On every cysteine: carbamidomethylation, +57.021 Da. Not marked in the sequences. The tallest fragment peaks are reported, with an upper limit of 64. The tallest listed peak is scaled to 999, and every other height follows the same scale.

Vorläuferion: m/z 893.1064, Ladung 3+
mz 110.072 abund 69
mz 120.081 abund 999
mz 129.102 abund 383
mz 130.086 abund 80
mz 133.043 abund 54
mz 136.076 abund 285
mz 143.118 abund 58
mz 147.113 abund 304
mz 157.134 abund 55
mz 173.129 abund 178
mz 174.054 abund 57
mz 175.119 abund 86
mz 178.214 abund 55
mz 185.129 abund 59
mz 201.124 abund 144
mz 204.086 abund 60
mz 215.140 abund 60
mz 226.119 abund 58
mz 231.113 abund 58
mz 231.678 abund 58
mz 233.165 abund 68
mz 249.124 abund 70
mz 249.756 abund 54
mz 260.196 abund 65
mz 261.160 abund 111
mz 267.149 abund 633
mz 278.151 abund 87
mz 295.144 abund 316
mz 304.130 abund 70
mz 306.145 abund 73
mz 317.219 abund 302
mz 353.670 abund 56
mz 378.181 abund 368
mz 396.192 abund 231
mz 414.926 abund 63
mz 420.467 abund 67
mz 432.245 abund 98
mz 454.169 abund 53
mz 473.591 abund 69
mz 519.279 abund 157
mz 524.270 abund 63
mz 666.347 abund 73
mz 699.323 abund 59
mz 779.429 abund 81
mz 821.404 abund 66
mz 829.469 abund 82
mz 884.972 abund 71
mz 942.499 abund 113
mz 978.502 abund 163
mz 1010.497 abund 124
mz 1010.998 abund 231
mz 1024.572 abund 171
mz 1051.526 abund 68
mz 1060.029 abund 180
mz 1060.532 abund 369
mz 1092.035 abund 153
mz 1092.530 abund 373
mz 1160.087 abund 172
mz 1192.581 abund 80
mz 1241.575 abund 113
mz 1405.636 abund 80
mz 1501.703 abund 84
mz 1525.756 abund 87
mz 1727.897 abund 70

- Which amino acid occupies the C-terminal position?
  K (lysine).

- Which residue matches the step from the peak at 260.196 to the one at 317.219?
  The spacing comes out at 57.023. That corresponds to glycine (G), residue mass 57.021.

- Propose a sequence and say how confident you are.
  FFTVYGTYGRPDM[Oxidation]ALYLFSDGIK - 99%

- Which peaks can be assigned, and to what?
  {"y1": 147.113, "y2": 260.196, "y3": 317.219, "y4": 432.245, "y5": 519.279, "y6": 666.347, "y7": 779.429, "y8": 942.499, "y18++": 1010.497, "y19++": 1092.035, "b2": 295.144, "b3": 396.192, "b10": 1192.581, "y1-H2O": 129.102, "y1-NH3": 130.086, "y18-CH4SO++": 978.502, "y19-CH4SO++": 1060.029, "b3-H2O": 378.181, "a2": 267.149, "AL-CO internal": 157.134, "TV-CO internal": 173.129, "AL internal": 185.129, "TV internal": 201.124, "FT-H2O internal": 231.113, "LF-CO internal": 233.165, "FT internal": 249.124, "LF internal": 261.160, "imm(F)": 120.081, "imm(Y)": 136.076, "y18++ M+1": 1010.998, "y19-CH4SO++ M+1": 1060.532, "y19++ M+1": 1092.530}

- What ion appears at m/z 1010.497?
  m/z 1010.497 is due to y18++, that is, the last 18 residues (GTYGRPDMALYLFSDGIK), charge 2+.